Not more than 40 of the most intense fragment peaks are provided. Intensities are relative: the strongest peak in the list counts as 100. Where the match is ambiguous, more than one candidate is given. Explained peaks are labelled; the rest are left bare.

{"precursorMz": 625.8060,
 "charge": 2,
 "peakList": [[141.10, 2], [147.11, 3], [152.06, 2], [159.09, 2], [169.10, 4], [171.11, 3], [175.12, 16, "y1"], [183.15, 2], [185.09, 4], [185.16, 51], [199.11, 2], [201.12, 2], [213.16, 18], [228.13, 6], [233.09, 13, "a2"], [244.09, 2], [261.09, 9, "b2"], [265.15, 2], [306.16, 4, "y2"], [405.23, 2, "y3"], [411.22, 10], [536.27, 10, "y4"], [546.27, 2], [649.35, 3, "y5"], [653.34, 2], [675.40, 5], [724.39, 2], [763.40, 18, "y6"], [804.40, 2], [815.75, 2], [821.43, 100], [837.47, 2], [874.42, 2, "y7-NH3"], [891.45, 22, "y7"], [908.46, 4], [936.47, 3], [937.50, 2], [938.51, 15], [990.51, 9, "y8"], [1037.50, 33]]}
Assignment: EMVQNLMVMR
Certainty: 0.99
Mods: none | Intensity explained: 27% | Bond coverage: 8 of 9 | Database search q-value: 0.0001 | Residues the ladder does not order: E1-M2

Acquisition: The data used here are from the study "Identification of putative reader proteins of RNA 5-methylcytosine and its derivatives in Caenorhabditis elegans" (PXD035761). Sample from Caenorhabditis elegans. Experimental condition: material: whole worm lysate, RNA bait pulldown; time: gravid adult; medium: NGM plates with E. coli HB101. The protease here was trypsin. Instrument for these spectra: Q Exactive. The peak lists were processed by MaxQuant, which moves fragments of known charge to their 1+ m/z.